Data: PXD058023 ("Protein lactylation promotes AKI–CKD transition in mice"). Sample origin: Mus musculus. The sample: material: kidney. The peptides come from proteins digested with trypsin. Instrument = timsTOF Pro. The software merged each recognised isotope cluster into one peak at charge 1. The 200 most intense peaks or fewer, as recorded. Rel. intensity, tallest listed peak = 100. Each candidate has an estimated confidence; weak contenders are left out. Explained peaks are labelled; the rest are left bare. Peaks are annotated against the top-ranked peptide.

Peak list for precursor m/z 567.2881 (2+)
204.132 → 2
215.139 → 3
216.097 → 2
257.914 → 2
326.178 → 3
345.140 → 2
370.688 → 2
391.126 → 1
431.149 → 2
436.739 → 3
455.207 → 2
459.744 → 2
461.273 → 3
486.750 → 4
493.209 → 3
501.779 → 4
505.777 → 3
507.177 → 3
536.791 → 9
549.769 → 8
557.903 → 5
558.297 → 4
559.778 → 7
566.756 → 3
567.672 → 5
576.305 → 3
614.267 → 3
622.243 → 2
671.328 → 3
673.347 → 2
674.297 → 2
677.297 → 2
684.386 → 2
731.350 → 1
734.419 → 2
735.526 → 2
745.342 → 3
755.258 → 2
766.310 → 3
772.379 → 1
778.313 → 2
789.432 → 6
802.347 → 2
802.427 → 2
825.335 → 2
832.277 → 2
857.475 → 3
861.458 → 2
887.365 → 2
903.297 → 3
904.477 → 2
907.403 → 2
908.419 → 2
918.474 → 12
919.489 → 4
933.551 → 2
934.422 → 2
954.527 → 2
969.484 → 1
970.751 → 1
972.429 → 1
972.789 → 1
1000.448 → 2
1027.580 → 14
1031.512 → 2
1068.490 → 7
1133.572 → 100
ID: not identified
Measured neutral mass: 1132.562 Da